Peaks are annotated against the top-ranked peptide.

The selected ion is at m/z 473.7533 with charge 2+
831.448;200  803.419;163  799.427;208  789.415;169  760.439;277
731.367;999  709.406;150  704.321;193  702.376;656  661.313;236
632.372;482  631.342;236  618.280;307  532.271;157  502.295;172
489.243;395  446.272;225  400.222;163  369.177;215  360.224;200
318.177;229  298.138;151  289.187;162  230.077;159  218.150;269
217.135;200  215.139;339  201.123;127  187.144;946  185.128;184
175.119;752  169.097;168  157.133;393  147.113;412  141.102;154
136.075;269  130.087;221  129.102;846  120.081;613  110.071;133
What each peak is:
mz,ion
120.081,imm. F
129.102,y1-H2O
130.087,y1-NH3
147.113,y1
217.135,a2
298.138,internal-PAE
318.177,y3
369.177,internal-PAEA
400.222,y8++
502.295,y5
631.342,y6
702.376,y7
799.427,y8
Interpretation: FPAEAIGNK (99%)
Modified residues: none
Monoisotopic mass: 945.4920 Da
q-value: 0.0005
Measured neutral mass: 945.492 Da

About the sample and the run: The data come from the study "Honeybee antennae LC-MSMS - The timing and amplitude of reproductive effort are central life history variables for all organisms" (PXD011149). Material from Apis mellifera was analysed. For digestion, trypsin was used. Tandem mass spectra were obtained on Q Exactive.